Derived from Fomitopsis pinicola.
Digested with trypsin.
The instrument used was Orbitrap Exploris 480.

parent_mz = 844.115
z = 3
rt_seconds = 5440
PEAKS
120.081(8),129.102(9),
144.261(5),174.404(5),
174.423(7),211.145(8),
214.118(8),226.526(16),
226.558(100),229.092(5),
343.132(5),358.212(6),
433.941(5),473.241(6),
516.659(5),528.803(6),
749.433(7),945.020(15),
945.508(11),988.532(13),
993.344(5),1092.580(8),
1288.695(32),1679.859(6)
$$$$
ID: VNNNLSPLFDKPVDDITFNVLR
Est. probability: 90%
Mods: none; Molecular formula: C114H180N30O35; Share of listed intensity explained: 34%; Measured neutral mass: 2529.323 Da; Residues the ladder does not order: V1-N2, N3-L5, P7-K11, P12-V13, D14-I16, T17-R22
Fragment annotation: 1288.695 is y11, 945.020 is y16^2+, 988.532 is y17^2+, 214.118 is b2, 120.081 is immonium F, 1092.580 is y9, 749.433 is y6, 358.212 is int(PLF), 473.241 is int(PLFD)